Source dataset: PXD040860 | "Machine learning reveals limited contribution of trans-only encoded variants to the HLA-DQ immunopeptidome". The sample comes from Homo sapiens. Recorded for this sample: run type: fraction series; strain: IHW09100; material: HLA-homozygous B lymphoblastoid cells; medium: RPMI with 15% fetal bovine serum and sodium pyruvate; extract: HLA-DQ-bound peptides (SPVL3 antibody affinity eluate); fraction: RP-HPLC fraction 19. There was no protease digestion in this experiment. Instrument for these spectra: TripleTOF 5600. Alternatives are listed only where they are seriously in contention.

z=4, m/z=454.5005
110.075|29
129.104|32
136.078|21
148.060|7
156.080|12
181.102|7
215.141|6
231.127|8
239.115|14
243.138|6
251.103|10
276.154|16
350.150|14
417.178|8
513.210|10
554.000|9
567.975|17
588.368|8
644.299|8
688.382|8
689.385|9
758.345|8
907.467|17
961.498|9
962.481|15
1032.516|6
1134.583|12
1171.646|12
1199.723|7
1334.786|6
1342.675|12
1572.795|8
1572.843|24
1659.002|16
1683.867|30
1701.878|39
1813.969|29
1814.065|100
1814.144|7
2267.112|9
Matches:
1. IETHYLNEQVKAIKE (confidence 90%)
Mods: none; Molecular formula: C81H131N21O26; Calculated monoisotopic mass: 1813.9574 Da; Error: +8.5 ppm; Intensity explained: 31%; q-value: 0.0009; Protein: Ferritin heavy chain (FTH1, P02794); Position in protein: 134-148; Neutral mass: 1813.973 Da; Residues the ladder does not order: T3-Y5, L6-V10, K11-I13
What each peak is: 136.08 = imm. Y, 148.06 = y1, 215.14 = a2, 243.14 = b2, 276.15 = y2, 567.98 = y14+++, 588.37 = y5, 644.30 = b5, 1171.65 = y10, 1572.84 = y13, 1683.87 = y14-H2O, 1701.88 = y14